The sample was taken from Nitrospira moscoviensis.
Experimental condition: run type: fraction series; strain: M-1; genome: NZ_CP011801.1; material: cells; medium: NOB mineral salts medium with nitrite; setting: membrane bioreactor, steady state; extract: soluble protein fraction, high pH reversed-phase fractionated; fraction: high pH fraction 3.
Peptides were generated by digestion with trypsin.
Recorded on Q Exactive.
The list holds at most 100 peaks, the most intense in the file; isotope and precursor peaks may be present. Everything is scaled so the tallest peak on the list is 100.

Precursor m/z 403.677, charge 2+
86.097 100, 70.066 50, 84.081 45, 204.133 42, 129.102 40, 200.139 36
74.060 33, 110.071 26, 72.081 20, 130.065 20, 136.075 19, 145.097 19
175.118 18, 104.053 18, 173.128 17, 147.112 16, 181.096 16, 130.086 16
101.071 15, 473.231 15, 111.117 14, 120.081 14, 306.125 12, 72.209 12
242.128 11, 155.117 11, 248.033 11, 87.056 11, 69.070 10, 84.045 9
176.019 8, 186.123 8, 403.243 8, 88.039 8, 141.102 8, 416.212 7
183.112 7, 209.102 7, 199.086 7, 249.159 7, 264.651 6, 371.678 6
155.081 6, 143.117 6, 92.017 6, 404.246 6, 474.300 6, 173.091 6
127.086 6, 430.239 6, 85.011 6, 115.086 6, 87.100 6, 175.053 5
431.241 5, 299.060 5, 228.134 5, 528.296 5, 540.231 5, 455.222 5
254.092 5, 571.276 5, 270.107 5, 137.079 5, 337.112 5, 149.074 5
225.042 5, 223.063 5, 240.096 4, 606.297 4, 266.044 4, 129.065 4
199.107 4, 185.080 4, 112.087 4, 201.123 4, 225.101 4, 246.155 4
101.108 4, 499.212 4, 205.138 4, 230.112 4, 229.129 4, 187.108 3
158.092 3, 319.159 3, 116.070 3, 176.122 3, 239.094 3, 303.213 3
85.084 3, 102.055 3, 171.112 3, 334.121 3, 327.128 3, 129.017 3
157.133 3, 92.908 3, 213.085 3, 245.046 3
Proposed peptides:
* M[Oxidation]WGPDGK, 99%
PTMs: oxidation on M1; Chemical formula: C35H51N9O11S; Calculated monoisotopic mass: 805.3429 Da; Explained intensity: 30%; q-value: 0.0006
Fragment matches: 147.112: y1, 204.133: y2, 319.159: y3, 416.212: y4, 473.231: y5, 334.121: b2, 129.102: y1-H2O, 130.086: y1-NH3, 186.123: y2-H2O, 187.108: y2-NH3, 455.222: y5-H2O, 306.125: a2, 371.678: precursor-CH4SO^2, 70.066: immonium P, 84.081: immonium K-NH3, 88.039: immonium D, 101.108: immonium K, 104.053: immonium M, 85.084: immonium K-NH3 M+1, 205.138: y2 M+1